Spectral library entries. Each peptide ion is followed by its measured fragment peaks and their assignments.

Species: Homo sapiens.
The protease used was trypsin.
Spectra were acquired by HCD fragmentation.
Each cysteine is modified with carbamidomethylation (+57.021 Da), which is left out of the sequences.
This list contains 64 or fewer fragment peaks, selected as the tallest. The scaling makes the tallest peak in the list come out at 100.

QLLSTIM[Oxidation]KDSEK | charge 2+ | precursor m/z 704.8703
129.102 16 y1-H2O+
130.086 4 y1-NH3+
147.112 18 y1+
155.081 3
175.119 3
183.113 3
196.144 11
197.128 17
214.155 43 a2+
224.139 20 b2-H2O+
228.134 7
242.150 31 b2+
258.145 3 y2-H2O+
284.125 3
302.135 7
315.039 3
337.224 4 b3-H2O+
338.207 14 b3-NH3+
347.228 8
355.232 17 b3+
360.198 14
363.186 17 y3+
373.173 3
428.213 3
471.983 3
478.215 11 y4+
484.242 3 y8++
508.283 3
525.306 3 b5-H2O+
527.759 7 y9++
552.296 3 y10-CH4SO++
560.280 10
584.300 17 y10++
606.310 10 y5+
640.845 3 y11++
655.355 4
663.865 25
664.363 50
666.827 3
672.869 11 parent-CH4SO++
686.857 7
687.355 10
689.343 17 y6-CH4SO+
695.866 55 parent-H2O++
696.361 100 parent-NH3++
697.831 3
706.826 8
753.346 21 y6+
786.419 3
802.430 4 y7-CH4SO+
803.428 8 b7+
826.449 3
866.422 12 y7+
885.479 3
903.484 4
905.365 3
967.474 12 y8+
969.474 3
990.517 19
1054.506 36 y9+
1065.506 4
1103.598 22 y10-CH4SO+
1167.587 28 y10+
1208.523 4
Chance of being right: 0.99